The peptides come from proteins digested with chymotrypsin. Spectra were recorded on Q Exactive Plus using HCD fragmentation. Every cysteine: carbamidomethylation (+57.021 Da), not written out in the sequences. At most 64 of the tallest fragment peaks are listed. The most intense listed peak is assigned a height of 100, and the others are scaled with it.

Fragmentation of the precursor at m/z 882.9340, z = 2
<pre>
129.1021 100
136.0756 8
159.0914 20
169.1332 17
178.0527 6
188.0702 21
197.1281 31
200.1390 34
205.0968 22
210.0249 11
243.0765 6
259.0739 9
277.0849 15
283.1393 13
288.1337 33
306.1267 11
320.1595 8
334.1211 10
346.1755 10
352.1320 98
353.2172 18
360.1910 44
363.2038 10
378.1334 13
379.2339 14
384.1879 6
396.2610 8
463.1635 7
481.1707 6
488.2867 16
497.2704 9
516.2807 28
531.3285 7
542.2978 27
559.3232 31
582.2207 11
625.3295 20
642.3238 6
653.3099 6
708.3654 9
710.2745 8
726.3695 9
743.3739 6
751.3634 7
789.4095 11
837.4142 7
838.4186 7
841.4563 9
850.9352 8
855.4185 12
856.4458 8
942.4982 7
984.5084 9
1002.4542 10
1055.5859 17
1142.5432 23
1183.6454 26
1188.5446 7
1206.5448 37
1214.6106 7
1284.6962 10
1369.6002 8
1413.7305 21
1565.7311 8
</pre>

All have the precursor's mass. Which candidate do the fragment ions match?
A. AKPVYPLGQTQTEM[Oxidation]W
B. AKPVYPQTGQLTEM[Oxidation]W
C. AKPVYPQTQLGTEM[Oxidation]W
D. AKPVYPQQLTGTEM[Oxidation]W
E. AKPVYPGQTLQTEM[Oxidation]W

E, sequence AKPVYPGQTLQTEM[Oxidation]W. Matched ions (b and y): 15 for A, 14 for B, 13 for C, 13 for D and 17 for E.

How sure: 0.98
Peak annotations: imm. Y at 136.0756; imm. W at 159.0914; internal-PV-CO at 169.1332; internal-PV at 197.1281; b2 at 200.1390; y1 at 205.0968; internal-EM[Oxidation]-H2O at 259.0739; internal-EM[Oxidation] at 277.0849; internal-PGQ at 283.1393; y2-CH4SO at 288.1337; y2-H2O at 334.1211; y2 at 352.1320; internal-PVY at 360.1910; internal-TEM[Oxidation] at 378.1334; b4-NH3 at 379.2339; internal-PGQT at 384.1879; b4 at 396.2610; y3-H2O at 463.1635; y3 at 481.1707; internal-KPVY at 488.2867; internal-PGQTL at 497.2704; a5 at 531.3285; b5-NH3 at 542.2978; b5 at 559.3232; y4 at 582.2207; internal-PGQTLQ at 625.3295; internal-PVYPGQ at 642.3238; y5 at 710.2745; y14-H2O++ at 838.4186; b8 at 841.4563; precursor-CH4SO++ at 850.9352; b9 at 942.4982; b10 at 1055.5859; y10-CH4SO at 1142.5432; b11 at 1183.6454; y10-H2O at 1188.5446; y10 at 1206.5448; b12 at 1284.6962; y11 at 1369.6002; b13 at 1413.7305; y13 at 1565.7311